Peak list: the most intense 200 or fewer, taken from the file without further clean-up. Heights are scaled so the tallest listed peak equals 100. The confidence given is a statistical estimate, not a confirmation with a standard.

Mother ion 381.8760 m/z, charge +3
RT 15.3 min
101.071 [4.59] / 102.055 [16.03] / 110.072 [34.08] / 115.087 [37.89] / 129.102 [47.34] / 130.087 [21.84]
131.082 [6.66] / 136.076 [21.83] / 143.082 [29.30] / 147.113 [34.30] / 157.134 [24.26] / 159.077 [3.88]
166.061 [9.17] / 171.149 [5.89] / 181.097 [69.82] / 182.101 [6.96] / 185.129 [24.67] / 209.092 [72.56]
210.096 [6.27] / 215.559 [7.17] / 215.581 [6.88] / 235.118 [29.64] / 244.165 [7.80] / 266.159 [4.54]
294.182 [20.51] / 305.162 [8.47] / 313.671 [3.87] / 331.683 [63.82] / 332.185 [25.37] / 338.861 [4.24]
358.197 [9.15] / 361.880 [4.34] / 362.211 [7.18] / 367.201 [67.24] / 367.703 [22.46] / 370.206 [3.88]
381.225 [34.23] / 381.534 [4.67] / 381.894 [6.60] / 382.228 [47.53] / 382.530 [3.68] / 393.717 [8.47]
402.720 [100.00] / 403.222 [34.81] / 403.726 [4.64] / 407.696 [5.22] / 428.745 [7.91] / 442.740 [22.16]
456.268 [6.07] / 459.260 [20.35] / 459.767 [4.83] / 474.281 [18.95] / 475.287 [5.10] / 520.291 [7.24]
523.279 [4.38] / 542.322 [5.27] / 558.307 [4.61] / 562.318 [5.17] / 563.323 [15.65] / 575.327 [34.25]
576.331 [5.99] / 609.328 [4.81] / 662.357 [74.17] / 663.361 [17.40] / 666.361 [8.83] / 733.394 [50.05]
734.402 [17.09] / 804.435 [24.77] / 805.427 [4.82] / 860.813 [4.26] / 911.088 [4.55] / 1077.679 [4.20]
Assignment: EPIAASTNRGK
Confidence in the match: secure, 99%
Modifications: none
Theoretical neutral mass: 1142.6044 Da
Precursor mass error: +1.6 ppm
Intensity explained: 67%
Bond coverage: 8 of 10
From protein: Spectrin alpha chain, non-erythrocytic 1 (Sptan1, P16546)
Position in protein: 804-814
Protein's organism: Mus musculus
Stretches of unproven order: N8-G10
What each peak is:
y8 2+ 402.72
y6 662.36
b2-H2O 209.09
y7 2+ 367.20
y6 2+ 331.68
y7 733.39
y1-H2O 129.10
internal AA-CO 115.09
y8 2+ 13C 403.22
y1 147.11
y5 575.33
internal AA 143.08
y6 2+ 13C 332.19
y8 804.44
internal IA 185.13
internal IA-CO 157.13
y7 2+ 13C 367.70
y1-NH3 130.09
y9 2+ 459.26
y4 474.28
y6 13C 663.36
y7 13C 734.40
a1 102.06
y7-H2O 2+ 358.20
y8-H2O 2+ 393.72
internal AS-CO 131.08
b2-H2O 13C 210.10
y4-H2O 456.27
y5 13C 576.33
y4 13C 475.29
y8 2+ 13C2 403.73
y10 3+ 338.86
internal AS 159.08

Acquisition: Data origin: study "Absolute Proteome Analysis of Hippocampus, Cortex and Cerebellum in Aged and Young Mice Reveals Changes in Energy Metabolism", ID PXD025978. The sample was obtained from Mus musculus. Proteins were cut into peptides with trypsin. Spectra from Q Exactive HF, fragmentation method HCD.